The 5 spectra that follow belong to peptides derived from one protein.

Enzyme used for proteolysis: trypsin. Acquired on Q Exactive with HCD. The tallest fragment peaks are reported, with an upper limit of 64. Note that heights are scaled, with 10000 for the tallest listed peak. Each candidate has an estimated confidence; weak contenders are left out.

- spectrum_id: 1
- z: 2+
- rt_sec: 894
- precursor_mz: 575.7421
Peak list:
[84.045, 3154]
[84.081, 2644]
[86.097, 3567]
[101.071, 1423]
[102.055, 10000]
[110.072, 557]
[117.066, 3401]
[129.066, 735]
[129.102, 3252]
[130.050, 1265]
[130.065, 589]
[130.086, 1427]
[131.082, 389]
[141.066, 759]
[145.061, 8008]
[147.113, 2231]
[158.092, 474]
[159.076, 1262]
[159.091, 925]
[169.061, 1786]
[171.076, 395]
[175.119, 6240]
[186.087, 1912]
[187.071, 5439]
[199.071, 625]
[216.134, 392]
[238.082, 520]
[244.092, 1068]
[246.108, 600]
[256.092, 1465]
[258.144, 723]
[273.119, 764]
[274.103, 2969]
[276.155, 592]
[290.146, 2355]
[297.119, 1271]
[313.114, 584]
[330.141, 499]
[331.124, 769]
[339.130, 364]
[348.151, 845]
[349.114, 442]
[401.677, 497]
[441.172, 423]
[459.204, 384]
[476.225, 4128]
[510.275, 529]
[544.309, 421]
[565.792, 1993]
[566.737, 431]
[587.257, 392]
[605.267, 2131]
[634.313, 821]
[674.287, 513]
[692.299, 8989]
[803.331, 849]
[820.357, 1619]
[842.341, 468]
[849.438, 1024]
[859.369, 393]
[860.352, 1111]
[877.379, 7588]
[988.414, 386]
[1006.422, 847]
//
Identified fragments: 175.119 -> y1, 290.146 -> y2, 476.225 -> y3, 605.267 -> y4, 692.299 -> y5, 820.357 -> y6, 877.379 -> y7, 1006.422 -> y8, 145.061 -> b2, 274.103 -> b3, 331.124 -> b4, 158.092 -> y1-NH3, 273.119 -> y2-NH3, 587.257 -> y4-H2O, 674.287 -> y5-H2O, 803.331 -> y6-NH3, 401.677 -> y6-H2O++, 859.369 -> y7-H2O, 860.352 -> y7-NH3, 988.414 -> y8-H2O, 256.092 -> b3-H2O, 313.114 -> b4-H2O, 441.172 -> b5-H2O, 117.066 -> a2, 246.108 -> a3, 566.737 -> precursor-H2O++, 159.076 -> internal GE-CO, 169.061 -> internal GE-H2O, 186.087 -> internal GQ, 187.071 -> internal GE, 244.092 -> internal GEG, 84.045 -> immonium E-H2O, 101.071 -> immonium Q, 102.055 -> immonium E, 159.091 -> immonium W
Call: SGEGQSEWDR, secure

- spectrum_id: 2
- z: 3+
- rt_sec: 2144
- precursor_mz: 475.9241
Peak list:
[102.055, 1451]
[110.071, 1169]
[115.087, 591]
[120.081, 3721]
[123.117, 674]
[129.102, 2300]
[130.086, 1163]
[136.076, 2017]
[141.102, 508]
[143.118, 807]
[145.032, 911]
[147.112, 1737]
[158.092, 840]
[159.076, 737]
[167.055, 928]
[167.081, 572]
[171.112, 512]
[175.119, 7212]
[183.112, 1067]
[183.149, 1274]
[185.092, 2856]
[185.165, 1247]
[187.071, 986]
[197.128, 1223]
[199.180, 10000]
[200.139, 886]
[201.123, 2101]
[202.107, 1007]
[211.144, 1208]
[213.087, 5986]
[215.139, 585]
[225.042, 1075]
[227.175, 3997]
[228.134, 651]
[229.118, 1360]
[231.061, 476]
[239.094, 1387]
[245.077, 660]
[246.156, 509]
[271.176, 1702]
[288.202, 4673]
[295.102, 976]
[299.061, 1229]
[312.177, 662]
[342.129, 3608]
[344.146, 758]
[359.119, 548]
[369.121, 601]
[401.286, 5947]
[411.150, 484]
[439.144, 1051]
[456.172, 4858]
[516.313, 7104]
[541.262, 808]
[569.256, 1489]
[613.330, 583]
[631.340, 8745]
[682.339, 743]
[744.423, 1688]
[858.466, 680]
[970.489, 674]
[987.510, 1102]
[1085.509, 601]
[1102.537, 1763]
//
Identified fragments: 175.119 -> y1, 288.202 -> y2, 401.286 -> y3, 516.313 -> y4, 631.340 -> y5, 744.423 -> y6, 858.466 -> y7, 987.510 -> y8, 1102.537 -> y9, 227.175 -> b2, 682.339 -> b6, 158.092 -> y1-NH3, 271.176 -> y2-NH3, 613.330 -> y5-H2O, 970.489 -> y8-NH3, 1085.509 -> y9-NH3, 199.180 -> a2, 183.149 -> internal LP-CO, 185.092 -> internal PD-CO, 200.139 -> internal NL-CO, 201.123 -> internal LD-CO, 211.144 -> internal LP, 213.087 -> internal PD, 228.134 -> internal NL, 229.118 -> internal LD, 231.061 -> internal DD, 245.077 -> internal DE, 342.129 -> internal PDE, 344.146 -> internal LDD, 359.119 -> internal DEN, 456.172 -> internal PDEN, 569.256 -> internal PDENL, 102.055 -> immonium E
Call: ILPDENLDDILR, secure

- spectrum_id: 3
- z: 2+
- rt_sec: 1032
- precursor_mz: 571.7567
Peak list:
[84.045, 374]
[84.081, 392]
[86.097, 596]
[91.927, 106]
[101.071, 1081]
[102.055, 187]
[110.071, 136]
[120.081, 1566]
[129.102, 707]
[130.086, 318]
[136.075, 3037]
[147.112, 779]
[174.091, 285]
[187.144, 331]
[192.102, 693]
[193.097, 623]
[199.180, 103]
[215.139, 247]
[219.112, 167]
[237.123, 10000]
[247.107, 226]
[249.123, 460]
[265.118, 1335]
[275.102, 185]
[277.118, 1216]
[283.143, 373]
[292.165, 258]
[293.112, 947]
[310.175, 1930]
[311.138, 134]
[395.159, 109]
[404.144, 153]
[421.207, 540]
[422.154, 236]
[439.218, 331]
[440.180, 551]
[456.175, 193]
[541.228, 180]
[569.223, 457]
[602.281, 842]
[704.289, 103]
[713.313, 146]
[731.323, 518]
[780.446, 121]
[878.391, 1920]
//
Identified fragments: 147.112 -> y1, 310.175 -> y2, 439.218 -> y3, 602.281 -> y4, 731.323 -> y5, 878.391 -> y6, 265.118 -> b2, 541.228 -> b4, 704.289 -> b5, 129.102 -> y1-H2O, 130.086 -> y1-NH3, 292.165 -> y2-H2O, 421.207 -> y3-H2O, 713.313 -> y5-H2O, 247.107 -> b2-H2O, 237.123 -> a2, 249.123 -> internal FE-CO, 275.102 -> internal EY-H2O, 277.118 -> internal FE, 283.143 -> internal YF-CO, 293.112 -> internal EY, 311.138 -> internal YF, 404.144 -> internal EYE-H2O, 422.154 -> internal EYE, 440.180 -> internal YFE, 456.175 -> internal YEY, 569.223 -> internal FEYE, 84.045 -> immonium E-H2O, 84.081 -> immonium K-NH3, 102.055 -> immonium E, 120.081 -> immonium F, 136.075 -> immonium Y
Call: TYFEYEYK, secure

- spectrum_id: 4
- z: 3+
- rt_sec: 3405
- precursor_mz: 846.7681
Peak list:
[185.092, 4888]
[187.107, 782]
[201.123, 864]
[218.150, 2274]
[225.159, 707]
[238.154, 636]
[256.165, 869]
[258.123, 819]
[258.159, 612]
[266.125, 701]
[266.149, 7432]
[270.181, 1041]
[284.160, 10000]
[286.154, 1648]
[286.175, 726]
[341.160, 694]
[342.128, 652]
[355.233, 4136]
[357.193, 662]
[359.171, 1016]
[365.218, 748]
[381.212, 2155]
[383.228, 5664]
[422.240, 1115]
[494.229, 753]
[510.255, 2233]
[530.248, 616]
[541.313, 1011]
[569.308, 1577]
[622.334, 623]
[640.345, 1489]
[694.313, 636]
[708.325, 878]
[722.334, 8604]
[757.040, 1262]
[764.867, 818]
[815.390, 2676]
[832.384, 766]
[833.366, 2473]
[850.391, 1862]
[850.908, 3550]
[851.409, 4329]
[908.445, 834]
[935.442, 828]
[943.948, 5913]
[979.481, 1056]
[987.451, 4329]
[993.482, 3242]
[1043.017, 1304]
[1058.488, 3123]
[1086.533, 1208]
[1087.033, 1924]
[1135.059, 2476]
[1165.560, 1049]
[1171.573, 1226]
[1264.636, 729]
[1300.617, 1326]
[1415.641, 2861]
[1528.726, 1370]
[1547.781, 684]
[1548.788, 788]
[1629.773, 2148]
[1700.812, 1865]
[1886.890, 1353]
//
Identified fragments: 218.150 -> y2, 381.212 -> y3, 510.255 -> y4, 722.334 -> y6, 850.391 -> y7, 987.451 -> y8, 494.229 -> y8++, 1058.488 -> y9, 1171.573 -> y10, 1300.617 -> y11, 1415.641 -> y12, 708.325 -> y12++, 1528.726 -> y13, 764.867 -> y13++, 1629.773 -> y14, 815.390 -> y14++, 1700.812 -> y15, 850.908 -> y15++, 1886.890 -> y16, 943.948 -> y16++, 993.482 -> y17++, 1043.017 -> y18++, 1086.533 -> y19++, 1135.059 -> y20++, 757.040 -> y20+++, 270.181 -> b3, 201.123 -> y2-NH3, 832.384 -> y7-H2O, 833.366 -> y7-NH3, 935.442 -> y16-NH3++, 185.092 -> internal PS, 187.107 -> internal SV, 258.123 -> internal WA, 258.159 -> internal VW-CO, 266.125 -> internal HQ, 266.149 -> internal PSV-H2O, 284.160 -> internal PSV, 286.154 -> internal VW, 286.175 -> internal SVV, 341.160 -> internal WAT-H2O, 342.128 -> internal PDE, 357.193 -> internal VWA, 359.171 -> internal WAT, 383.228 -> internal PSVV, 569.308 -> internal PSVVW, 640.345 -> internal PSVVWA, 851.409 -> y15++ isotope, 1087.033 -> y19++ isotope
Call: VGIPSVVWATIDELAHQPDEYAK, secure

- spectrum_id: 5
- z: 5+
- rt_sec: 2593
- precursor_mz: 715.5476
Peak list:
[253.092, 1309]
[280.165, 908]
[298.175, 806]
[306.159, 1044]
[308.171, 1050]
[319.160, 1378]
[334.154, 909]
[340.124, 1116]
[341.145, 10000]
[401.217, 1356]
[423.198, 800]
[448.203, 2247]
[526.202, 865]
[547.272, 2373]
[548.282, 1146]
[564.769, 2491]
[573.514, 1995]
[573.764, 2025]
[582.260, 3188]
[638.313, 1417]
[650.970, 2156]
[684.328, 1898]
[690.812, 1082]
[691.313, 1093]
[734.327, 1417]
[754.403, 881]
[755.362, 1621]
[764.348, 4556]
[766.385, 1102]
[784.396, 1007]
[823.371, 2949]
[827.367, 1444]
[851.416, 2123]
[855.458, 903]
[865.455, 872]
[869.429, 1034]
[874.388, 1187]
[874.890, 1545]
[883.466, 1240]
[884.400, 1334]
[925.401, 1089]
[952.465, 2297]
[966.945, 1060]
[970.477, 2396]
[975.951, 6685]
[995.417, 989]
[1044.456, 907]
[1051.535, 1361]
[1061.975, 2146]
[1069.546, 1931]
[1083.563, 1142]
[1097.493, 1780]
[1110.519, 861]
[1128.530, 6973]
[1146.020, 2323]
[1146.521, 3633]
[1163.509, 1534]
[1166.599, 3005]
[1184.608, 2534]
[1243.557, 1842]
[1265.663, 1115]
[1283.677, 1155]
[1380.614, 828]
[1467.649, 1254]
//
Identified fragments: 319.160 -> y3, 448.203 -> y4, 547.272 -> y5, 684.328 -> y6, 755.362 -> y7, 1128.530 -> y10, 564.769 -> y10++, 1243.557 -> y11, 1380.614 -> y12, 690.812 -> y12++, 1467.649 -> y13, 734.327 -> y13++, 827.367 -> y14++, 975.951 -> y17++, 650.970 -> y17+++, 1061.975 -> y19++, 1097.493 -> y20++, 1146.020 -> y21++, 764.348 -> y21+++, 401.217 -> b3, 548.282 -> b4, 1083.563 -> b9, 1184.608 -> b10, 1283.677 -> b11, 334.154 -> y6-NH3++, 1110.519 -> y10-H2O, 966.945 -> y17-H2O++, 1166.599 -> b10-H2O, 1265.663 -> b11-H2O, 253.092 -> internal HD, 280.165 -> internal TVP-H2O, 298.175 -> internal TVP, 308.171 -> internal IGH, 340.124 -> internal SHD, 341.145 -> internal PAGD, 423.198 -> internal GHLD, 526.202 -> internal WSHD, 691.313 -> y12++ isotope, 1146.521 -> y21++ isotope
Call: TLWFIGHLDTVPAGDPSLWSHDPFEAHVEDGK, secure

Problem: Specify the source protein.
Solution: Succinyl-diaminopimelate desuccinylase (COPRO5265_0246, B5Y767, Coprothermobacter proteolyticus).

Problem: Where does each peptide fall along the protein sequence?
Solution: SGEGQSEWDR (32-41), TLWFIGHLDTVPAGDPSLWSHDPFEAHVEDGK (85-116), ILPDENLDDILR (284-295), TYFEYEYK (302-309), VGIPSVVWATIDELAHQPDEYAK (365-387).

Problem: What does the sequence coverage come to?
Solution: In residues: 85 of 406, or 21%.